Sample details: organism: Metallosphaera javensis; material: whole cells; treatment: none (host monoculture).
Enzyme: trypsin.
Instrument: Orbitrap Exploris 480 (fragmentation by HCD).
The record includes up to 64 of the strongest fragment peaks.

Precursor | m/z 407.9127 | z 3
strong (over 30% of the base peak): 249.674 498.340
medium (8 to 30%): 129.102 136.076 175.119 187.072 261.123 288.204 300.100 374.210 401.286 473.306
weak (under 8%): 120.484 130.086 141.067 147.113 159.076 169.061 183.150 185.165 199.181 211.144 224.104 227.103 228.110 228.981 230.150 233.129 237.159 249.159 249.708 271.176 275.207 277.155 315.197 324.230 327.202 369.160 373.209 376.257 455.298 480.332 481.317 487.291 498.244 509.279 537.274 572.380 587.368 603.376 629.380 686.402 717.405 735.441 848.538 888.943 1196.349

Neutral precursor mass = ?
1220.716 Da, which is the difference m/z − 1.00728 multiplied by 3.

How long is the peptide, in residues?
Residues: 10.

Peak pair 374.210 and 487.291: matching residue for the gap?
Observed 113.081, residue mass 113.084, matched to leucine or isoleucine (L/I).

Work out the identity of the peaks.
y1-H2O: 129.102
y1-NH3: 130.086
immonium Y: 136.076
y1: 147.113
a2: 183.150
b2: 211.144
y4 2+: 237.159
y2: 275.207
b3: 374.210
y3: 376.257
y4-H2O: 455.298
y4: 473.306
b4: 487.291
y5: 572.380
y6: 735.441
y7: 848.538

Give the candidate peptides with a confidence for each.
IPYIYVPTKK (0.99)
Further peaks fit a co-eluting peptide: EGMPLIR, 2+, precursor 408.23. Ions: y1 175.119, b2 187.072, y2 288.204, y3 401.286, y4 498.340, y5 629.380, y6 686.402